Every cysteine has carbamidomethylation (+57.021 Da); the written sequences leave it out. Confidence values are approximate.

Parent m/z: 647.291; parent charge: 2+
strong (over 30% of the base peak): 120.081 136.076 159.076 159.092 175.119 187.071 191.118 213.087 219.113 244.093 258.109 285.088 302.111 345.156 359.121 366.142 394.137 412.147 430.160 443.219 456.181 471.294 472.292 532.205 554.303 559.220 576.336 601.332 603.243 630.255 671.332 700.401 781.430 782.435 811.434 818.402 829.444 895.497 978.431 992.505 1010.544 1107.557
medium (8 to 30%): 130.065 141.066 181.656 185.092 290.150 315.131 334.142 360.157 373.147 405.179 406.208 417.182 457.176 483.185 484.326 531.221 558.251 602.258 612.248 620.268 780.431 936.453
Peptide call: DSLCFLDHMR - 90%
Molecular formula: C54H84N16O17S2; Matched intensity: 14%; Bonds covered: 6 of 9; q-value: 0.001; Protein match: Possible bifunctional enzyme: 2-hydroxyhepta-2,4-diene-1,7-dioate isomerase (HHDD isomerase) + cyclase/dehydrase (Rv0939, O86346); Residues: 76-85; Observed mass: 1292.567 Da; Order not fixed by the main ion series: D1-L3, H8-M9
Peak identities: 175.119 is y1; 443.219 is y3; 558.251 is y4; 671.332 is y5; 818.402 is y6; 978.431 is y7; 120.081 is imm F
Probably co-isolated: WDYEVESPLR, charge 2, m/z 647.31; its peaks: 472.292 is y4; 601.332 is y5; 700.401 is y6; 829.444 is y7; 992.505 is y8

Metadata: Organism: Mycobacterium tuberculosis H37Rv. enzyme=trypsin. Instrument used: Orbitrap Eclipse.